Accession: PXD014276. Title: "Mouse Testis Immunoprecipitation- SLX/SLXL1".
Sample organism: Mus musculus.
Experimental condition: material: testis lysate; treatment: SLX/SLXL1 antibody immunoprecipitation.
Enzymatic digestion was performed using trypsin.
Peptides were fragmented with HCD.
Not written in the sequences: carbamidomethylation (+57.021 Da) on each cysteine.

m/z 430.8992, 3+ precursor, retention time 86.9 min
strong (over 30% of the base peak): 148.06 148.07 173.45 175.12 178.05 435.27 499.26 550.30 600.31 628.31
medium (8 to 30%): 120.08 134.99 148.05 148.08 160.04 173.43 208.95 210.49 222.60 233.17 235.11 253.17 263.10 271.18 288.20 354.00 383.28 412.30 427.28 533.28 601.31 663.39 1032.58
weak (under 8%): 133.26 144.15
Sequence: IRNDELDFLR
Probability correct: 99%
Formula: C56H91N17O18
Calculated mass: 1289.6728 Da
Intensity explained: 54%
Cleavages seen: 6 of 9
From protein: TBC1 domain family member 31 (Tbc1d31, Q6NXY1)
Protein positions: 695-704
Measured neutral mass: 1289.676 Da
Stretches of unproven order: I1-D4
Ion assignments:
628.31 → b5
499.26 → b4
550.30 → y4
435.27 → y3
175.12 → y1
288.20 → y2
235.11 → int. DF-CO
253.17 → b2-NH3
271.18 → y2-NH3
663.39 → y5
120.08 → immonium F
263.10 → int. DF